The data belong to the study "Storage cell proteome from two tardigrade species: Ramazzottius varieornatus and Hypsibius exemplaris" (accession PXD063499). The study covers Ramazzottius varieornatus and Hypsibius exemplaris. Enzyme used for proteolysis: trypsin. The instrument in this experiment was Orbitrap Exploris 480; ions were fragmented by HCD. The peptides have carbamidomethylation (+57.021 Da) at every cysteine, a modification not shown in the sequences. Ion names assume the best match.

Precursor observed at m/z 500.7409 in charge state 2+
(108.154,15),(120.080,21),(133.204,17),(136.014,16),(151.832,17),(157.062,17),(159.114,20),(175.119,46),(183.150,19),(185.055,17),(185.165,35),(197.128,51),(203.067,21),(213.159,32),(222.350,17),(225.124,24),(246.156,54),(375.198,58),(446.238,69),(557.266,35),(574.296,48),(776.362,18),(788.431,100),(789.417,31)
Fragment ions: y1 +R 175.119 | y2 +A 246.156 | y3 +E 375.198 | y4 +A 446.238 | y5 +Q 574.296 | y7 +SD 776.362 | b2 +[Gln->pyro-Glu]-QL 225.124 | y5-NH3 557.266 | a2 197.128 | SD-H2O internal 185.055 | SD internal 203.067
Leading candidate: [Gln->pyro-Glu]-QLSDQAEAR (99%)
PTMs: cyclisation to pyroglutamate on the N-terminus | Chemical formula: C40H65N13O17 | Theoretical neutral mass: 999.4621 Da | Mass error: +5.1 ppm | Matched intensity: 55% | Cleavages seen: 6 of 8 | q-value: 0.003 | Neutral mass: 999.467 Da